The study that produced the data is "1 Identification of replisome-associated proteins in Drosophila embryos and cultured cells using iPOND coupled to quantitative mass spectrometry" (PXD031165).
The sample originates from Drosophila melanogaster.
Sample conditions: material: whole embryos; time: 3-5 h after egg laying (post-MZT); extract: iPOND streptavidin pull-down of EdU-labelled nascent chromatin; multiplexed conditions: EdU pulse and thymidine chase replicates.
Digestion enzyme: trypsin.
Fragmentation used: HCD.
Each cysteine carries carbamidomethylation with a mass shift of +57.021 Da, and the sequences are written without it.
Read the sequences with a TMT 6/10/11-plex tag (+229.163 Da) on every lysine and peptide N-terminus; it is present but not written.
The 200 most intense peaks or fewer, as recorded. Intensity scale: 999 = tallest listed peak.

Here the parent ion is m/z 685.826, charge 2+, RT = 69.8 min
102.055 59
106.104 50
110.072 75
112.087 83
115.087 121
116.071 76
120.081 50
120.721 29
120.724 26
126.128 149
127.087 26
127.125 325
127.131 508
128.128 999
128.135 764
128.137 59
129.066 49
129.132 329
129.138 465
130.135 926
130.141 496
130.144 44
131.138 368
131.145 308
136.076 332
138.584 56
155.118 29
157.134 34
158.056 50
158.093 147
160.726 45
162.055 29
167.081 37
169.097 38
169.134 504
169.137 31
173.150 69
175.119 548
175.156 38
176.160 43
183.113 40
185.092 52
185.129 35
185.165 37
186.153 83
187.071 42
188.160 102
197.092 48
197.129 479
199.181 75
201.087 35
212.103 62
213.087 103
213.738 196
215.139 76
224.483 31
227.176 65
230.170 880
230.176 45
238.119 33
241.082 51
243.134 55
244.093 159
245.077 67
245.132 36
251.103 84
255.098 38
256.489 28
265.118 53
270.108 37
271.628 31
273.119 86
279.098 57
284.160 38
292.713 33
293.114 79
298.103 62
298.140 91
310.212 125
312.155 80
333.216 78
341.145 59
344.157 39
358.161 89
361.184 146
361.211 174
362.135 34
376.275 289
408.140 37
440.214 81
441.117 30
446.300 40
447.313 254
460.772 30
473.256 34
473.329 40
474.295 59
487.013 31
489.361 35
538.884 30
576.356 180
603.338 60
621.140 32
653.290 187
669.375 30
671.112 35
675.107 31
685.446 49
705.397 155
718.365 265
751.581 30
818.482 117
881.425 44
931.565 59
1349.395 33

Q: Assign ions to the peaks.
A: 175.119 = y1 | 361.184 = y3 | 653.290 = y5 | 361.211 = b1 | 474.295 = b2 | 603.338 = b3 | 718.365 = b4 | 881.425 = b5 | 158.093 = y1-NH3 | 273.119 = y2-NH3 | 344.157 = y3-NH3 | 333.216 = a1 | 446.300 = a2 | 358.161 = int(IED) | 408.140 = int(EDY) | 102.055 = Imm-E | 112.087 = Imm-R-NH3 | 136.076 = Imm-Y | 230.170 = cleaved tag | 126.128 = reporter ion | 127.125 = reporter ion | 127.131 = reporter ion | 128.128 = reporter ion | 128.135 = reporter ion | 128.137 = reporter ion | 129.132 = reporter ion | 129.138 = reporter ion | 130.135 = reporter ion | 130.141 = reporter ion | 130.144 = reporter ion | 131.138 = reporter ion | 131.145 = reporter ion

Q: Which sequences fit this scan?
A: MIEDYEADR
Match confidence: almost certain

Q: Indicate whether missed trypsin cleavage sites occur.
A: Missed sites: 0.

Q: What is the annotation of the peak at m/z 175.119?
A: mz=175.119; ion=y1; description=the last residue (R), charge 1+